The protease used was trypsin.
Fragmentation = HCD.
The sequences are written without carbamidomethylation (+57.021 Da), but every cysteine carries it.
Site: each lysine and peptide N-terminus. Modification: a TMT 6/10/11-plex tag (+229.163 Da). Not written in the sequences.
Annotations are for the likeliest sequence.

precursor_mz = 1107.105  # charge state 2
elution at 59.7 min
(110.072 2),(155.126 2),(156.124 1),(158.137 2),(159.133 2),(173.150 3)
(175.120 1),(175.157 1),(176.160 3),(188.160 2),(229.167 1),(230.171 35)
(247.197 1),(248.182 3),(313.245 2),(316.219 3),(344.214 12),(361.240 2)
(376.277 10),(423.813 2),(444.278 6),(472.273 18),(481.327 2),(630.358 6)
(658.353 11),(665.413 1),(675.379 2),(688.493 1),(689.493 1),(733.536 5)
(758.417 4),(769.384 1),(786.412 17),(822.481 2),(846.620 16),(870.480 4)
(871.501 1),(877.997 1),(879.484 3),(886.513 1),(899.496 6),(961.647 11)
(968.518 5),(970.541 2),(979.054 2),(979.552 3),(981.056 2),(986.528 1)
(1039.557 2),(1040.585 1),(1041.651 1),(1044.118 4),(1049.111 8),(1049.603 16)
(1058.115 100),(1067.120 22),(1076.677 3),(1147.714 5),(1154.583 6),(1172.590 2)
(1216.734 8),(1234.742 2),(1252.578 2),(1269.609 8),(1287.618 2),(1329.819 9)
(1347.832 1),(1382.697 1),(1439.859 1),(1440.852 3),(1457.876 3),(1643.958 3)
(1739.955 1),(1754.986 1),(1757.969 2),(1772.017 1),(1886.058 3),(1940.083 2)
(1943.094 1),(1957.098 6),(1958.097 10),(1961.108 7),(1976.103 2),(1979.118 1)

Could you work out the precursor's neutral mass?
2212.195 Da, calculated as (m/z − 1.00728) × 2.

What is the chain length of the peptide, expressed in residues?
Its length is 12 residues.

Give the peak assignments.
mz,ion
230.17,cleaved tag
316.22,a1
344.21,b1
376.28,y1
444.28,a2
472.27,b2
630.36,a3
658.35,b3
665.41,y8-98^2+
733.54,y2
758.42,a4
769.38,b4-17
786.41,b4
822.48,y10-98^2+
846.62,y3
870.48,b11-98^2+
871.50,a5
886.51,y11-98^2+
899.50,b5
961.65,y4
968.52,b6-98
1039.56,b7-98
1058.12,precursor-98^2+
1076.68,y5
1147.71,y6
1154.58,b8-98
1216.73,y7-98
1269.61,b9-98
1329.82,y8-98
1382.70,b10-98
1457.88,y9-98
1643.96,y10-98
1739.96,b11-98
1772.02,y11-98

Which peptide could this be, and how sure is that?
NQWQLS(+79.97)ADDLKK
Match probability: 0.99
Competing matches: n/a

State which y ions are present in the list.
y1, y2, y3, y4, y5 and y6.

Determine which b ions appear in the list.
b1, b2, b3, b4 and b5.

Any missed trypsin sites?
Yes; the enzyme missed 1, after K11.

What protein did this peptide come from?
2',3'-cyclic-nucleotide 3'-phosphodiesterase (Cnp, P16330), residues 164 to 175.